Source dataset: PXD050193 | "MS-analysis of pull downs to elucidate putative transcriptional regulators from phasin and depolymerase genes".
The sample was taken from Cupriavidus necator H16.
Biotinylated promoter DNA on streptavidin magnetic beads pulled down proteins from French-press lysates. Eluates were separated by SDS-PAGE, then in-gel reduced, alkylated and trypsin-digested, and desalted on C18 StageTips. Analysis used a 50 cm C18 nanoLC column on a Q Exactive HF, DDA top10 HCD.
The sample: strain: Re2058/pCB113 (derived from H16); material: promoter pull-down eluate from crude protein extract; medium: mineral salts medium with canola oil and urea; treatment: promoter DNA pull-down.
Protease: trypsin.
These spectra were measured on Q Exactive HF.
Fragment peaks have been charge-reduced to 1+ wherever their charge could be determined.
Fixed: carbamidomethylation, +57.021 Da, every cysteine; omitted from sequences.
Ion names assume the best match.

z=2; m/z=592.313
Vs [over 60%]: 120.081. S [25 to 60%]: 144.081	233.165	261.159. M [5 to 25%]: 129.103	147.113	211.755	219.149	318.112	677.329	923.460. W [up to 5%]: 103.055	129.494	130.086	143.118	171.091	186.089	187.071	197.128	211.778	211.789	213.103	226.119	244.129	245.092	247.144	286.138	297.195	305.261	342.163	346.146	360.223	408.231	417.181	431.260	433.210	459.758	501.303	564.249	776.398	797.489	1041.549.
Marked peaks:
- y1 +K, 147.113
- y3 +VN, 360.223
- y4 +A, 431.260
- y6 +MD, 677.329
- y7 +V, 776.398
- b2 +FL, 261.159
- b3 +F, 408.231
- b8, 923.460
- y1-H2O, 129.103
- y1-NH3, 130.086
- y2-NH3, 244.129
- a2, 233.165
- internal-DA, 187.071
- internal-FV-CO, 219.149
- internal-FV, 247.144
- internal-DAV, 286.138
- internal-MDA, 318.112
- internal-VMDA, 417.181
- imm. F, 120.081
Call: FLFVMDAVNK, 0.99
Modifications: none; Molecular formula: C56H86N12O14S; Monoisotopic mass: 1182.6107 Da; Share of listed intensity explained: 72%; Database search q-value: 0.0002